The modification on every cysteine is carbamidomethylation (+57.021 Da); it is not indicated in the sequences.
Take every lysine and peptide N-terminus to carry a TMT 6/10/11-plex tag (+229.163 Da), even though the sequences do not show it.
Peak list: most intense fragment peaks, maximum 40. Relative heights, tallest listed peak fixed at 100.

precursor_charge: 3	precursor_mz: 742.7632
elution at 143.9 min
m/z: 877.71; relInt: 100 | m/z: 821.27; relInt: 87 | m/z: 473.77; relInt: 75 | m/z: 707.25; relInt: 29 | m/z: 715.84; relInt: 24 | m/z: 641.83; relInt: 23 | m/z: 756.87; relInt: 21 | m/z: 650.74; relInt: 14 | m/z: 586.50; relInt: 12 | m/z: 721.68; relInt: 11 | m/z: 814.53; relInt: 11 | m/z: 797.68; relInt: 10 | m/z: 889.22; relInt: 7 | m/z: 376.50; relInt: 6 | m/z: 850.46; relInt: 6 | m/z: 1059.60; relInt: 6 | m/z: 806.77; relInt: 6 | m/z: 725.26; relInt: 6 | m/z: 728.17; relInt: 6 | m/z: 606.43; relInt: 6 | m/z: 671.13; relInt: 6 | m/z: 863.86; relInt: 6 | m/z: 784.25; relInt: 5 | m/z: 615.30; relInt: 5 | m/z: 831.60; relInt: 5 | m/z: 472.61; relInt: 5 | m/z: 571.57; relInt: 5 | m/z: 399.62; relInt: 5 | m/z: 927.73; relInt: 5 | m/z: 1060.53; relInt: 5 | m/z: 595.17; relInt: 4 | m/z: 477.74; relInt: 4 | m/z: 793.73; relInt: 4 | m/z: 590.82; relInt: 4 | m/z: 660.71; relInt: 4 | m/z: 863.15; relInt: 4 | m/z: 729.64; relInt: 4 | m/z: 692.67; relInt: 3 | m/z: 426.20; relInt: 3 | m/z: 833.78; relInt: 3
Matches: {"TSHLSDTGISALVEIPK": 0.99}
Theoretical neutral mass: 2225.2673 Da
Precursor error: +0.2 ppm
Bond coverage: 8 of 16
Protein match: WD repeat-containing protein 41 (WDR41, Q9HAD4)
Taxon: Homo sapiens
Precursor neutral mass: 2225.268 Da
Order not shown by the fragments: T1-I9
Assignments:
y(1) 376.50
y(2) 473.77
b(9)^2 571.57
y(3) 586.50
b(10)^2 615.30
b(11)-18^2 641.83
b(11)^2 650.74
b(12)^2 707.25
y(4) 715.84
b(13)^2 756.87
y(5)-17 797.68
y(5) 814.53
b(14)^2 821.27
b(15)^2 877.71
y(6) 927.73

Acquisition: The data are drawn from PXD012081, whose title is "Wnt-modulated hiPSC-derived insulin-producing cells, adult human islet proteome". Sample species: Homo sapiens. Sample conditions: run type: fraction series; material: hiPSC-derived pancreatic endocrine cells and adult pancreatic islets (mixed in TMT pool); extract: basic pH reversed-phase peptide fraction. Peptides were produced with trypsin as the protease. The peptide ions were fragmented by CID; the mass spectrometer was Orbitrap Fusion. The fragment scans are low resolution (about ±0.5 m/z).